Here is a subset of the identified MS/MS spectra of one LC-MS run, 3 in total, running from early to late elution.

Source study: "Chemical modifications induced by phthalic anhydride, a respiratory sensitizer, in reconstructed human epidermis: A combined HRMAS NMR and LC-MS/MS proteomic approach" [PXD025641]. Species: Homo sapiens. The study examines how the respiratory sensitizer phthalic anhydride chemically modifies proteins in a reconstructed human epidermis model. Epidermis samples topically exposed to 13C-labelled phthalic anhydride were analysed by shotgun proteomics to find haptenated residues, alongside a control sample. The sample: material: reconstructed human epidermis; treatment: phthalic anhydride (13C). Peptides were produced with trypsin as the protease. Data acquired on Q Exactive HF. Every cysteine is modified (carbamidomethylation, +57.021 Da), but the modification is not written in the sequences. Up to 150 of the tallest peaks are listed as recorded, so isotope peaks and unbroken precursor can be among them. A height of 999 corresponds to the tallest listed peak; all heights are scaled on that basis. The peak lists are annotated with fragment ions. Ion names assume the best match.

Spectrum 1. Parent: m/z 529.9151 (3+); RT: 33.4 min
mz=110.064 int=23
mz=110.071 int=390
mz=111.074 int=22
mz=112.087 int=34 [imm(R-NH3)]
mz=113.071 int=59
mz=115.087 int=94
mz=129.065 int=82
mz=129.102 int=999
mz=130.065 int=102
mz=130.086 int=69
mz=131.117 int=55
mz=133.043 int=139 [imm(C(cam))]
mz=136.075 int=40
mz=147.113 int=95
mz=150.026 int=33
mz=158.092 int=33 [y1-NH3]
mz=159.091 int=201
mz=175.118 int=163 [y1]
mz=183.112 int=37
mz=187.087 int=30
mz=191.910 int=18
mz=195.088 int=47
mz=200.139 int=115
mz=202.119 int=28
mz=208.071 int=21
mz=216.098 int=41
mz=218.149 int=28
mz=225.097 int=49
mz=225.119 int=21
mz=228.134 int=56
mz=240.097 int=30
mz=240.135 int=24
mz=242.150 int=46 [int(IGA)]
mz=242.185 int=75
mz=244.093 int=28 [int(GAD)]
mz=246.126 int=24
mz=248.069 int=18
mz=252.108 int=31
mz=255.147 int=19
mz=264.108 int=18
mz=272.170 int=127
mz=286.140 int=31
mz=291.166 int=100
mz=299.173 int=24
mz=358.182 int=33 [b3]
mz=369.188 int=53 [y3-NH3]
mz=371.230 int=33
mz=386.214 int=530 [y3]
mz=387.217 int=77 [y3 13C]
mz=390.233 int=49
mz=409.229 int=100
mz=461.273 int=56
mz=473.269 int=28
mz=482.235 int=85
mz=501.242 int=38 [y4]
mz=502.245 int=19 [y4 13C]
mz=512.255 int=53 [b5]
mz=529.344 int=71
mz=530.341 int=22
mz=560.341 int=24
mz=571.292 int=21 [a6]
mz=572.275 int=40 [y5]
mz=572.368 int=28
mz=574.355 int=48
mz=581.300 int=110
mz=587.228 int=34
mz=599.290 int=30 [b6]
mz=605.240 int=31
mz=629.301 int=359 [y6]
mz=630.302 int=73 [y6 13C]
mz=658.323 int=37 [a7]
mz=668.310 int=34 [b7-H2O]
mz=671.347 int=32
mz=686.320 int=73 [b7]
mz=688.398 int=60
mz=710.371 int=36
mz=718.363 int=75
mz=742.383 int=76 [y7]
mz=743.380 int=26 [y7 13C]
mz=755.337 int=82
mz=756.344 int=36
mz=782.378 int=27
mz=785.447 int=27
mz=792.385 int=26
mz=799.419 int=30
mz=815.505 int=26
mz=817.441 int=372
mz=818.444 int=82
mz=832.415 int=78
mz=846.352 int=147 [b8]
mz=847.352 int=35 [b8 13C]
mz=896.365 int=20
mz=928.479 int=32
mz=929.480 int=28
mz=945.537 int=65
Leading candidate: SRNPGSSCIGADPNR
Confidence: 99%
Likely also present: IKENLAVGSK [z=2] - y1 147.113, b2 242.185, y3 291.166, b3 371.230, y4 390.233, y5 461.273, y6 574.355, y7 688.398, y8 817.441, y9 945.537

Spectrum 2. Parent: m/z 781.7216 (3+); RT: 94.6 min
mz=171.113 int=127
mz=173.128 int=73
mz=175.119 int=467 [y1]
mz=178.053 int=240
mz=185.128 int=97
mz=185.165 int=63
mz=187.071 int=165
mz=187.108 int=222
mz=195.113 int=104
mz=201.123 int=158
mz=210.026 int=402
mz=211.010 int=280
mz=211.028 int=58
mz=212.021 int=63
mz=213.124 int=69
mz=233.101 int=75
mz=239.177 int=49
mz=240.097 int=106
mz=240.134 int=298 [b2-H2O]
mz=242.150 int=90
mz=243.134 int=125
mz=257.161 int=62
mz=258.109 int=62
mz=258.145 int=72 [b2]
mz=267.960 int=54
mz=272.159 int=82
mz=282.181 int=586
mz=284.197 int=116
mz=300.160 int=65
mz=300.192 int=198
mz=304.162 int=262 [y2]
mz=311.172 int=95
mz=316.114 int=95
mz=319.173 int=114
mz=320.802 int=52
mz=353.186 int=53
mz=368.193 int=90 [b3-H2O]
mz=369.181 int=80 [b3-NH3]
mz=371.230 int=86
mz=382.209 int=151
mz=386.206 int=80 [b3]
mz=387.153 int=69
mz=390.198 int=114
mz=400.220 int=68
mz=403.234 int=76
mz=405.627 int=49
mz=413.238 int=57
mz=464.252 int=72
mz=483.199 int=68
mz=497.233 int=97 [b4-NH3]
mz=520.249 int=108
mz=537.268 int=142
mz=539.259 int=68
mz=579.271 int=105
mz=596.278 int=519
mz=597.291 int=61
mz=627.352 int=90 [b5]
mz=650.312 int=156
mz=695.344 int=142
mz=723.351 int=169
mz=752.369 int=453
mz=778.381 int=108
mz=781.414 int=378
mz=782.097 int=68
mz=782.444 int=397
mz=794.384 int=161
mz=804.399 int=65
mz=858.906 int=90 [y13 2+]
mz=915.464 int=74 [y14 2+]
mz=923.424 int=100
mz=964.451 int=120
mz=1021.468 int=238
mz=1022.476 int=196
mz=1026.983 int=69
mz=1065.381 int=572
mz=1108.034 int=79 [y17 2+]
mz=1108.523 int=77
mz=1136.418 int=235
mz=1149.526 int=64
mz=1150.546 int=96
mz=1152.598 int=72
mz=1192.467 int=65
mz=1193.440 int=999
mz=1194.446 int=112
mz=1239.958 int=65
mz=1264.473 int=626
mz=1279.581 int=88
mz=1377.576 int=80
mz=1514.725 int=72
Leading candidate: KEQQLLQEEEEELQREER
Confidence: 90%

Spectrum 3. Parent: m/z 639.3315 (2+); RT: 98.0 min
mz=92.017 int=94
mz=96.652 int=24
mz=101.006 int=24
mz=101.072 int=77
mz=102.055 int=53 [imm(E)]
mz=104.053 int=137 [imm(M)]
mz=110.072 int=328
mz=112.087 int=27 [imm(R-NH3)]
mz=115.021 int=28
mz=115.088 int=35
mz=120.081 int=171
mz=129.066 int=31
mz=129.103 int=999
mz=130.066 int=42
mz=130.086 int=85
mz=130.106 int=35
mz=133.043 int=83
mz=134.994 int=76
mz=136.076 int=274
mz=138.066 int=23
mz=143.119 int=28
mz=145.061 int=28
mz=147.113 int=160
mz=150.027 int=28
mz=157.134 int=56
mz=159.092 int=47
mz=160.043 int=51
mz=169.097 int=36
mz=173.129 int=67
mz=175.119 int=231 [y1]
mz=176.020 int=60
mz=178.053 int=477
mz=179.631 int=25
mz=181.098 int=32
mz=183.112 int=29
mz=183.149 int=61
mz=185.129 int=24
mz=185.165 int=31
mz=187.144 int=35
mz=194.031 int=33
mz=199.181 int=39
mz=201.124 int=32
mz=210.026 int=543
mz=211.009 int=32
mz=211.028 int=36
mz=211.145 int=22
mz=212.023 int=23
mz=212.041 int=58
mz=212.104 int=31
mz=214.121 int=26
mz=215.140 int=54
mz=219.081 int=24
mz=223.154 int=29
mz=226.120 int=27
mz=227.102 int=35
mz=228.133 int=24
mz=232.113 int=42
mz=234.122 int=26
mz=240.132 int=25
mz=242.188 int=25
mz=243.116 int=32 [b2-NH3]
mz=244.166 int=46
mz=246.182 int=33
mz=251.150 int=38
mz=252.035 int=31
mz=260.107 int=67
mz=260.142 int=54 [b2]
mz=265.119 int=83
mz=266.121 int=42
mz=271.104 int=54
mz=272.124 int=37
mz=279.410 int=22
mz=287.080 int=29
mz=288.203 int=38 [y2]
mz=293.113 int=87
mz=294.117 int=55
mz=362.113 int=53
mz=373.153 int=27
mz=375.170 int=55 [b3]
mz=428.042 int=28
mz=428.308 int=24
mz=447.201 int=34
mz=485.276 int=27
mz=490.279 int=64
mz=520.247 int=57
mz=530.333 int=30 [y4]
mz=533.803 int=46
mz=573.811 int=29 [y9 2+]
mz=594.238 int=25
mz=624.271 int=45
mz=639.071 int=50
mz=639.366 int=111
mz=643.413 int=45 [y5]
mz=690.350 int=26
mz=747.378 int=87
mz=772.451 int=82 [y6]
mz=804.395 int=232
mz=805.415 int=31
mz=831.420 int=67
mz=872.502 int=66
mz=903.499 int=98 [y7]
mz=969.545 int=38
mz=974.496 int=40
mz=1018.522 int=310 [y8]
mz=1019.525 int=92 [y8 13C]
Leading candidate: MKDMELELLR
Confidence: 99%